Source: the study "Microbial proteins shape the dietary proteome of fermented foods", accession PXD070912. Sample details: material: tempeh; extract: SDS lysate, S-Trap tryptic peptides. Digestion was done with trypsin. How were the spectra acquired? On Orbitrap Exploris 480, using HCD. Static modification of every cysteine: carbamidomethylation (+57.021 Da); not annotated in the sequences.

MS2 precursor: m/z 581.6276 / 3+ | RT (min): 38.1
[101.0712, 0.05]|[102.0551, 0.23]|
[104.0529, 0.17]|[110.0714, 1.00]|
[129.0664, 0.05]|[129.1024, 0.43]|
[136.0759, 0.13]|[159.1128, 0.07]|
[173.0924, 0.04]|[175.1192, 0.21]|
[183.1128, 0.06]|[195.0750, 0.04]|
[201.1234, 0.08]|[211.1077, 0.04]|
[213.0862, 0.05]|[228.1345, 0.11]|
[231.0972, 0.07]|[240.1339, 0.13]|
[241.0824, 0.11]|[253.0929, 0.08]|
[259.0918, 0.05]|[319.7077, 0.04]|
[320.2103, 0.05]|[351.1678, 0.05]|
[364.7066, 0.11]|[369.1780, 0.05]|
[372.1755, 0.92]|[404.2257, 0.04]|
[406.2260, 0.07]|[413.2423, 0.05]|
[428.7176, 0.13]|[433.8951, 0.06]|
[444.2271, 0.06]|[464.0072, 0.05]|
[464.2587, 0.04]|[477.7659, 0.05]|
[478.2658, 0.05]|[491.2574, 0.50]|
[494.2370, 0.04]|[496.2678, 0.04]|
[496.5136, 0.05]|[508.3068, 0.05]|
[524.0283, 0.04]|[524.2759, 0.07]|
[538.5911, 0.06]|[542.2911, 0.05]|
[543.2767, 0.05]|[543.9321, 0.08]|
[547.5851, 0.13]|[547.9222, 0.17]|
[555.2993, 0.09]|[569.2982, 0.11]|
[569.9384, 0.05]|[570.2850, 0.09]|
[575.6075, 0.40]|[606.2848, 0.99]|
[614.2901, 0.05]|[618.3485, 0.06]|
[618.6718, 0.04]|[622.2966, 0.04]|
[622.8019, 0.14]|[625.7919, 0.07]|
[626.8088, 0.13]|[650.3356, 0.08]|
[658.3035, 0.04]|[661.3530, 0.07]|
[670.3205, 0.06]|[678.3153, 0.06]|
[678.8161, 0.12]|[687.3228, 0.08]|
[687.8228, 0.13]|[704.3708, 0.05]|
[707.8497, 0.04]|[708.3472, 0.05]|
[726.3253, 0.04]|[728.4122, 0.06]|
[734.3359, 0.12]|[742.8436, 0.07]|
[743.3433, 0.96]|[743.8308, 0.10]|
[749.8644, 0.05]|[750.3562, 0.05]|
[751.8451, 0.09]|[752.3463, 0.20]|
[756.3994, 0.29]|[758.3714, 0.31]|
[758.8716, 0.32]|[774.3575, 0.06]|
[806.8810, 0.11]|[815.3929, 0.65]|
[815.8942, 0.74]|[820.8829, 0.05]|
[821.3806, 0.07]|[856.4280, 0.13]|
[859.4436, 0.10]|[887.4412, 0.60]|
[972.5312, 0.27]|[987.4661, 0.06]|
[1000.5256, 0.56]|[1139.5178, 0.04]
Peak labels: 110.0714 imm H, 606.2848 y5, 743.3433 y6, 372.1755 y6^2+, 815.8942 y14^2+ iso1, 815.3929 y14^2+, 887.4412 b8, 1000.5256 b9, 491.2574 y4, 758.8716 y13^2+ iso1, 758.3714 y13^2+, 756.3994 b7, 972.5312 a9, 175.1192 y1, 104.0529 imm M, 428.7176 y7^2+, 626.8088 b11^2+, 856.4280 y7, 806.8810 y14-17^2+, 228.1345 b2, 569.2982 b10^2+, 859.4436 a8, 253.0929 internal HD, 650.3356 y11^2+, 543.9321 y14^3+, 987.4661 y8, 670.3205 b12^2+, 444.2271 b8^2+, 101.0712 imm Q, 749.8644 y13-17^2+, 708.3472 y12^2+ iso1, 404.2257 y3, 707.8497 y12^2+, 211.1077 b2-17, 494.2370 y8^2+
Best hit: INTDRGVMIHDSQTR
Estimated probability: 0.99
Calculated mass: 1741.8530 Da; Mass error: +4.6 ppm; Measured neutral mass: 1741.861 Da; Residues the ladder does not order: R5-V7, Q13-T14